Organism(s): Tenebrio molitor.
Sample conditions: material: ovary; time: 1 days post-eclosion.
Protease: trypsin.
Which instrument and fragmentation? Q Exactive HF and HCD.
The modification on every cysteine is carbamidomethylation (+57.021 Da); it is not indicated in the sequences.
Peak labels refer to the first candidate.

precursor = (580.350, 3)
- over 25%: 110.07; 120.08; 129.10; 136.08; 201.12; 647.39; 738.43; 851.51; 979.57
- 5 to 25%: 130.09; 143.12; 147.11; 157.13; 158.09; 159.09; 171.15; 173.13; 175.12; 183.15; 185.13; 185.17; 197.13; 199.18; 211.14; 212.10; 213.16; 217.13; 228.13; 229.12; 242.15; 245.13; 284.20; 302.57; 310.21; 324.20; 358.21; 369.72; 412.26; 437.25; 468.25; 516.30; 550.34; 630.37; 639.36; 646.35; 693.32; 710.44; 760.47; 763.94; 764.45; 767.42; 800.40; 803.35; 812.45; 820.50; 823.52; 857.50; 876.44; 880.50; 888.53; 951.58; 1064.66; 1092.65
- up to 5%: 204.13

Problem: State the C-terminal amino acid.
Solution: That is arginine (R).

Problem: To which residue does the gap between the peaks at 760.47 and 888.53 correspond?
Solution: The observed gap, 128.06, agrees with the residue mass of glutamine (Q), 128.06.

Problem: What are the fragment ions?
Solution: immonium Y 136.08 | internal AL-CO 157.13 | y1-NH3+ 158.09 | internal LS-CO 173.13 | y1+ 175.12 | internal LP-CO 183.15 | internal AL 185.13 | a2+ 185.17 | internal LS 201.12 | internal LP 211.14 | internal PN 212.10 | b2+ 213.16 | internal LQ 242.15 | internal PIV 310.21 | y5++ 324.20 | b7++ 369.72 | y3+ 437.25 | y4+ 550.34 | y5+ 647.39 | b7+ 738.43 | y6+ 760.47 | y13++ 763.94 | y13++ 13C 764.45 | a8+ 823.52 | b8+ 851.51 | y7+ 888.53 | a9+ 951.58 | b9+ 979.57 | a10+ 1064.66 | b10+ 1092.65

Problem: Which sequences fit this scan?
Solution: VLSRPNALQLPIVYR
Posterior probability: 99%

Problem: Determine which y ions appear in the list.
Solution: y1, y3, y4, y5, y6, y7 and y13.

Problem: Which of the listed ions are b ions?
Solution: b2, b7, b8, b9 and b10.

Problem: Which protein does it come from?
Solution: Peptidase A2 domain-containing protein (GEV33_010787, A0A8J6H533), residues 1716 to 1730.